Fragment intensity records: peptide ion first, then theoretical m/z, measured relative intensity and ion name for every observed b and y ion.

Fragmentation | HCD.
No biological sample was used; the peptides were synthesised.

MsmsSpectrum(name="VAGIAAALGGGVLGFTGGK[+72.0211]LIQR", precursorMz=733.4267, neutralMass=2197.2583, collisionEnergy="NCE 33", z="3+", mz_values=[171.11, 175.12, 228.13, 303.18, 341.22, 412.26, 416.26, 472.78, 483.29, 529.35, 554.33, 667.41, 729.46, 781.46, 786.48, 838.48, 843.50, 937.55, 944.55, 1091.62, 1107.65, 1148.64, 1261.73], intensity_values=[20, 36, 24, 30, 24, 5, 24, 9, 9, 29, 20, 12, 10, 6, 26, 20, 100, 16, 67, 19, 7, 74, 25], label=["b2", "y1", "b3", "y2", "b4", "b5", "y3", "y8^2+", "b6", "y4", "b7", "b8", "y5", "b10", "y6", "b11", "y7", "b12", "y8", "y9", "b14", "y10", "y11"])

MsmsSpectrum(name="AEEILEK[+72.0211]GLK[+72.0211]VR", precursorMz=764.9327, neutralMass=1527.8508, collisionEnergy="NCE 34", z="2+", mz_values=[175.12, 201.09, 274.19, 330.13, 422.77, 443.21, 474.30, 487.29, 543.83, 556.30, 587.39, 644.41, 685.34, 844.53, 885.46, 942.48, 973.57, 1055.56, 1086.65, 1199.74, 1328.78], intensity_values=[21, 59, 14, 69, 2, 22, 21, 1, 2, 3, 10, 72, 2, 62, 1, 2, 91, 1, 100, 22, 12], label=["y1", "b2", "y2", "b3", "y6^2+", "b4", "y3", "y7^2+", "y8^2+", "b5", "y4", "y5", "b6", "y6", "b7", "b8", "y7", "b9", "y8", "y9", "y10"])

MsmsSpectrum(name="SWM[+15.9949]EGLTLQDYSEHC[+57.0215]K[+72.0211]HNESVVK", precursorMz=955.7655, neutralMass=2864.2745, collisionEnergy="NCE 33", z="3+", mz_values=[147.11, 173.13, 246.18, 274.12, 345.25, 421.15, 432.28, 561.32, 675.37, 812.43, 1012.54, 1158.55], intensity_values=[60, 31, 34, 100, 22, 40, 42, 14, 34, 39, 31, 15], label=["y1", "y3^2+", "y2", "b2", "y3", "b3", "y4", "y5", "y6", "y7", "y8", "y19^2+"])

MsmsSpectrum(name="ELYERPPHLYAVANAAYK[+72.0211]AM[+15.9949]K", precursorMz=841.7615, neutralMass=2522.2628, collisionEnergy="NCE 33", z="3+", mz_values=[147.11, 243.13, 294.15, 346.17, 365.19, 394.70, 406.20, 443.23, 511.76, 535.24, 565.30, 568.30, 649.83, 685.35, 691.34, 728.36, 734.88, 770.40, 788.39, 799.40, 819.92, 827.42, 862.94, 870.44, 885.45, 898.46, 916.97, 979.99, 984.48, 995.02, 1022.51, 1055.52, 1059.54, 1080.05, 1115.57, 1135.59, 1141.08, 1154.59, 1225.62, 1298.65, 1369.69, 1388.69, 1468.76, 1539.80], intensity_values=[9, 18, 15, 1, 21, 11, 2, 5, 100, 3, 17, 71, 70, 88, 29, 19, 22, 12, 4, 17, 2, 13, 12, 14, 3, 9, 2, 5, 22, 2, 42, 32, 2, 1, 1, 11, 5, 14, 14, 6, 4, 10, 2, 3], label=["y1", "b2", "y2", "b5^2+", "y3", "b6^2+", "b3", "b7^2+", "b8^2+", "b4", "y4", "b9^2+", "b10^2+", "b11^2+", "b5", "y5", "b12^2+", "b13^2+", "b6", "y6", "y14^2+", "b14^2+", "b15^2+", "y7", "b7", "b16^2+", "y16^2+", "b17^2+", "y8", "y17^2+", "b8", "y9", "y18^2+", "b18^2+", "b19^2+", "b9", "y19^2+", "y10", "y11", "b10", "b11", "y12", "b12", "b13"])

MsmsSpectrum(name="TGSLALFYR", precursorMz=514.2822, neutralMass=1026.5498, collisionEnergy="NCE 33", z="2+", mz_values=[159.08, 175.12, 246.11, 338.18, 359.19, 485.25, 598.33, 669.37, 782.46, 869.49, 926.51], intensity_values=[9, 100, 12, 2, 8, 12, 24, 44, 12, 9, 7], label=["b2", "y1", "b3", "y2", "b4", "y3", "y4", "y5", "y6", "y7", "y8"])

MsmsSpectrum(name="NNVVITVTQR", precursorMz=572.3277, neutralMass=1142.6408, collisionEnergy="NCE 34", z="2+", mz_values=[175.12, 229.09, 303.18, 328.16, 404.23, 427.23, 503.29, 604.34, 717.43, 816.49, 915.56], intensity_values=[34, 72, 3, 50, 8, 7, 9, 41, 75, 100, 25], label=["y1", "b2", "y2", "b3", "y3", "b4", "y4", "y5", "y6", "y7", "y8"])

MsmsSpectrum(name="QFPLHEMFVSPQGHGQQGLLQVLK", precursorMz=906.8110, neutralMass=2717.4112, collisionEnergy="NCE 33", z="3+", mz_values=[147.11, 260.20, 276.13, 359.27, 373.19, 487.32, 600.41, 610.86, 639.37, 751.93, 770.51, 795.44, 844.98, 846.90, 883.41, 918.51, 984.03, 1048.55, 1060.01, 1083.65, 1117.08, 1220.71, 1222.15, 1277.73, 1502.84, 1589.88], intensity_values=[91, 100, 51, 54, 27, 53, 21, 39, 25, 69, 38, 45, 19, 23, 28, 37, 38, 31, 25, 100, 59, 33, 52, 44, 52, 48], label=["y1", "y2", "b2", "y3", "b3", "y4", "y5", "y11^2+", "y12^2+", "y14^2+", "y7", "y15^2+", "y16^2+", "b15^2+", "b7", "y17^2+", "y18^2+", "y19^2+", "b19^2+", "y10", "y20^2+", "y11", "y22^2+", "y12", "y14", "y15"])

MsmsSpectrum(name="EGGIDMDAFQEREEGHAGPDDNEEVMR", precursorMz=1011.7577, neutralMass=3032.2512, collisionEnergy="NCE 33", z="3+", mz_values=[175.12, 244.09, 777.36, 892.38, 1122.98, 1158.50, 1161.48, 1216.01, 1232.52, 1281.53, 1339.05], intensity_values=[65, 43, 68, 44, 50, 68, 100, 37, 60, 31, 50], label=["y1", "b3", "y6", "y7", "y19^2+", "y20^2+", "y10", "y21^2+", "y11", "y22^2+", "y23^2+"])

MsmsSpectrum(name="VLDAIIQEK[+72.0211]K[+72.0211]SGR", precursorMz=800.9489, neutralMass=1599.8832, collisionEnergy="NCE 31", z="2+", mz_values=[175.12, 213.16, 232.14, 319.17, 328.19, 399.22, 488.76, 512.31, 519.29, 545.30, 625.39, 637.36, 685.38, 719.40, 848.45, 976.51, 1089.59, 1202.67, 1273.71, 1388.74], intensity_values=[100, 17, 25, 30, 45, 82, 6, 17, 9, 33, 2, 14, 7, 15, 26, 56, 65, 34, 7, 18], label=["y1", "b2", "y2", "y3", "b3", "b4", "y7^2+", "b5", "y4", "y8^2+", "b6", "y10^2+", "b11^2+", "y5", "y6", "y7", "y8", "y9", "y10", "y11"])

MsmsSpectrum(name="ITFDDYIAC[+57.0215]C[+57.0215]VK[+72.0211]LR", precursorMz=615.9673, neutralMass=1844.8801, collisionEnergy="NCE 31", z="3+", mz_values=[175.12, 215.14, 288.20, 294.20, 454.23, 477.23, 488.32, 587.39, 592.26, 755.32, 836.39, 868.41, 939.45, 1259.51, 1369.66], intensity_values=[75, 33, 57, 5, 3, 14, 100, 79, 20, 31, 3, 14, 6, 9, 10], label=["y1", "b2", "y2", "y4^2+", "y6^2+", "b4", "y3", "y4", "b5", "b6", "b13^2+", "b7", "b8", "b10", "y10"])